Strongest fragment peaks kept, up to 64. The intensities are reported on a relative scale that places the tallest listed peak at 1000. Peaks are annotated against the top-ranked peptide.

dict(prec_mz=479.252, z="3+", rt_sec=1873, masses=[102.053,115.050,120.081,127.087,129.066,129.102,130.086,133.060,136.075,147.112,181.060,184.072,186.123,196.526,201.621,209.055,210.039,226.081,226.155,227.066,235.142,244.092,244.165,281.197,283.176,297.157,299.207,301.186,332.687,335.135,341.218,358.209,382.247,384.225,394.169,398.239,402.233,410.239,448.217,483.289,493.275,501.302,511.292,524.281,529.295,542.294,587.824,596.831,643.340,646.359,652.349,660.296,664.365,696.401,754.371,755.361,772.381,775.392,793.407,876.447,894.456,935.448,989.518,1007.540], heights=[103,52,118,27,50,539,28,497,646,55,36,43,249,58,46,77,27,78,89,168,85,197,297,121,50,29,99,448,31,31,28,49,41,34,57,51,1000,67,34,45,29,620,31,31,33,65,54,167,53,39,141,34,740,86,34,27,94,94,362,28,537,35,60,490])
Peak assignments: 129.102 y1-H2O, 130.086 y1-NH3, 136.075 Y immonium, 147.112 y1, 186.123 int(GK), 201.621 y4++, 226.081 b2-H2O, 226.155 y2-H2O, 227.066 b2-NH3, 244.092 b2, 244.165 y2, 283.176 y3-H2O, 299.207 int(GKL), 301.186 y3, 332.687 y6++, 384.225 y4-H2O, 402.233 y4, 483.289 y5-H2O, 501.302 y5, 524.281 b5-H2O, 542.294 b5, 587.824 y11-H2O++, 596.831 y11++, 643.340 b6, 646.359 y6-H2O, 652.349 y12-NH3++, 664.365 y6, 754.371 b7-H2O, 755.361 b7-NH3, 772.381 b7, 775.392 y7-H2O, 793.407 y7, 876.447 y8-H2O, 894.456 y8, 935.448 b8, 1007.540 y9
Best candidate: DQGKLTEYVTGPK
Estimated confidence: firm
Close rivals: -
Chemical formula: C63H102N16O22 | Calculated mass: 1434.7355 Da | Neutral mass: 1434.734 Da | Order not fixed by the main ion series: D1-Q2, G3-K4

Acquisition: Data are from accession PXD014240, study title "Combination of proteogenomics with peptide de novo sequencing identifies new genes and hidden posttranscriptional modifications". Organism of origin: Sordaria macrospora. Recorded for this sample: strain: R19027 (wild type); genotype: wild type; genome: PRJNA391581; material: mycelium; time: 7 days; medium: BMM liquid medium; method: trypsin digestion, pH 8. The proteins underwent trypsin digestion.